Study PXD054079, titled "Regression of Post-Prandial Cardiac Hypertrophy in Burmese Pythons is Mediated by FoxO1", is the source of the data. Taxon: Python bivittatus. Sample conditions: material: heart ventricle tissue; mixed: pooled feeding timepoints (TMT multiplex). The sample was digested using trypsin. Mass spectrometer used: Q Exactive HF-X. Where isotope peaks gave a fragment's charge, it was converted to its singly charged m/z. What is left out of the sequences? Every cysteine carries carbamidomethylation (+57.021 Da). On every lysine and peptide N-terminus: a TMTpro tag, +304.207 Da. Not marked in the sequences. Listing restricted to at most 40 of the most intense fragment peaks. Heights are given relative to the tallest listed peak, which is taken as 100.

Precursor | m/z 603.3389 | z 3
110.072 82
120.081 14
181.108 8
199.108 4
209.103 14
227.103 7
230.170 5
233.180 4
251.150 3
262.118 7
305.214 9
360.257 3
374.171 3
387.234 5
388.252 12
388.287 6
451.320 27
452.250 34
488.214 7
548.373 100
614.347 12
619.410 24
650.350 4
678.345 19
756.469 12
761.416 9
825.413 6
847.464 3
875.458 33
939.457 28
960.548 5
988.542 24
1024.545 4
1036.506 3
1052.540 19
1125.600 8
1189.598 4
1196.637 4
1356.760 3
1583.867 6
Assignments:
mz,ion
451.320,y1
548.373,y2
619.410,y3
756.469,y4
1356.760,y9
452.250,b1
678.345,b3
825.413,b4
939.457,b5
1052.540,b6
1189.598,b7
614.347,b3-CH4SO
761.416,b4-CH4SO
875.458,b5-CH4SO
988.542,b6-CH4SO
1125.600,b7-CH4SO
1196.637,b8-CH4SO
650.350,a3
1024.545,a6
181.108,int HA-CO
199.108,int PE-CO
209.103,int HA
227.103,int PE
251.150,int IH
262.118,int FN
374.171,int PEF
488.214,int PEFN
110.072,imm H
120.081,imm F
305.214,cleaved tag
Matches: {"M[Oxidation]PEFNIHAPK": "high"}
Mods: oxidation on M1; Error: +0.1 ppm; Explained intensity: 91%; From protein: LOW QUALITY PROTEIN: neuroblast differentiation-associated protein AHNAK-like (LOC103063636, A0A9F5N5L0); Position in protein: 273-282; Organism: Python bivittatus; Order not fixed by the main ion series: P2-E3